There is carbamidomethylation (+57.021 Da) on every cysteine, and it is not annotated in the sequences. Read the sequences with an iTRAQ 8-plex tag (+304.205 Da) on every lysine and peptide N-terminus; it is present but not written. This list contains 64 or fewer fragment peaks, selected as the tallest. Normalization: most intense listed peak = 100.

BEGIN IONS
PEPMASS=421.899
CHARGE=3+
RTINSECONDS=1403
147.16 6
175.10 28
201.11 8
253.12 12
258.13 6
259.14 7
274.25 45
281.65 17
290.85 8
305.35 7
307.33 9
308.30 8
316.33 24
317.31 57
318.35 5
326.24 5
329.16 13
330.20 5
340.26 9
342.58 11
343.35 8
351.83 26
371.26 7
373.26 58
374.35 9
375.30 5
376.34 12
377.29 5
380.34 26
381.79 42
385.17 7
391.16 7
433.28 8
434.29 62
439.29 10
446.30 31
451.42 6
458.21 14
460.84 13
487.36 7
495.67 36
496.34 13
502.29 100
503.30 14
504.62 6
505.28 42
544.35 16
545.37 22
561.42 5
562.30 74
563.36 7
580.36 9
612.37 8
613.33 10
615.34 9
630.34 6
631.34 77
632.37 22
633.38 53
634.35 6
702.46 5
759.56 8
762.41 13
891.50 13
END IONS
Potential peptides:
#1 EAGAEEVVR (99%)
Modifications: only the fixed ones
Chemical formula: C46[13C]7H90N15[15N]O19
Calculated monoisotopic mass: 1262.6773 Da
Matched intensity: 78%
Backbone bonds with an ion: 8 of 8
Ions assigned: 175.10 = y1 | 274.25 = y2 | 281.65 = b3^2 | 307.33 = y5-H2O^2 | 316.33 = y5^2 | 317.31 = b4^2 | 351.83 = y6^2 | 371.26 = y7-H2O^2 | 373.26 = y3 | 374.35 = y3 isotope | 380.34 = y7^2 | 381.79 = b5^2 | 434.29 = b1 | 446.30 = b6^2 | 495.67 = b7^2 | 502.29 = y4 | 503.30 = y4 isotope | 505.28 = b2 | 544.35 = b3-H2O | 545.37 = b8^2 | 562.30 = b3 | 563.36 = b3 isotope | 613.33 = y5-H2O | 615.34 = b4-H2O | 631.34 = y5 | 632.37 = y5 isotope | 633.38 = b4 | 634.35 = b4 isotope | 702.46 = y6 | 762.41 = b5 | 891.50 = b6

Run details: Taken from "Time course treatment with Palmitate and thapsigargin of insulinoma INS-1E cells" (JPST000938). The sample derives from Rattus rattus. Experimental condition: material: INS-1E insulinoma cells; strain: INS-1E. The proteins were cleaved with trypsin. Data were collected with CID fragmentation on LTQ Orbitrap Velos. The fragment scans are low resolution (about ±0.5 m/z).